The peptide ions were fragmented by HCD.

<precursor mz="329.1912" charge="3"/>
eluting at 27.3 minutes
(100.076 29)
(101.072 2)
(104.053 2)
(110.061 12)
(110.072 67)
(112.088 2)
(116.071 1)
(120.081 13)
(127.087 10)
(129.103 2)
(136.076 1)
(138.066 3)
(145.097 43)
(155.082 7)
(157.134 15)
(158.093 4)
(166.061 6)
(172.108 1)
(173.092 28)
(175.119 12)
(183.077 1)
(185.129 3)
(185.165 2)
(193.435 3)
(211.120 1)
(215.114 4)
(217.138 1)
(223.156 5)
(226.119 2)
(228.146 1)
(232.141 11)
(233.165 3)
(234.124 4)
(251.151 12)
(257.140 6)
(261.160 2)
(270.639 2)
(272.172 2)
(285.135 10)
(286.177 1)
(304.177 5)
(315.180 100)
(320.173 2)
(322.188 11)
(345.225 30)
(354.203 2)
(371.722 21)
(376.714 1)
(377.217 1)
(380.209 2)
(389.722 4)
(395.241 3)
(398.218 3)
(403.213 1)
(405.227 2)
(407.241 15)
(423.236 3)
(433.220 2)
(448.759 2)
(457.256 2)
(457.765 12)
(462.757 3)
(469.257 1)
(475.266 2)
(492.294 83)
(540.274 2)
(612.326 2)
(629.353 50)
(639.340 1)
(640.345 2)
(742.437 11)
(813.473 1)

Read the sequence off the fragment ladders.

Precursor neutral mass is 984.552 Da (m/z 329.1912, charge state 3+).

y series | from C-terminus | start H2O + H+ (19.018):
y1 175.119: +156.101 = R
y2 232.141: +57.022 = G
y3 345.225: +113.084 = L/I
y4 492.294: +147.069 = F
y5 629.353: +137.059 = H
y6 742.437: +113.084 = L/I
y7 813.473: +71.036 = A
Step from the last y ion to MH+: 172.09 = a gap consistent with A + T

Combined: <gap 172.09>ALHFLGR. These steps give only the mass of each gap. L is written for L/I.

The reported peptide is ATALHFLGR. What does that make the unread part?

The gap of 172.09 is AT, calculated 172.085.
Its calculated mass is 984.550 Da, and the precursor gives 984.552.

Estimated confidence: confident, 99%
Annotated peaks: 110.072: H immonium | 112.088: R-NH3 immonium | 120.081: F immonium | 145.097: a2+ | 155.082: b2-H2O+ | 157.134: AL-CO internal | 158.093: y1-NH3+ | 173.092: b2+ | 175.119: y1+ | 185.129: AL internal | 215.114: y2-NH3+ | 223.156: LH-CO internal | 226.119: b3-H2O+ | 232.141: y2+ | 233.165: FL-CO internal | 251.151: LH internal | 257.140: HF-CO internal | 261.160: FL internal | 285.135: HF internal | 286.177: TAL internal | 315.180: y5++ | 322.188: ALH internal | 345.225: y3+ | 371.722: y6++ | 398.218: LHF internal | 407.241: y7++ | 423.236: TALH internal | 448.759: y8-H2O++ | 457.765: y8++ | 469.257: ALHF internal | 475.266: y4-NH3+ | 492.294: y4+ | 612.326: y5-NH3+ | 629.353: y5+ | 742.437: y6+ | 813.473: y7+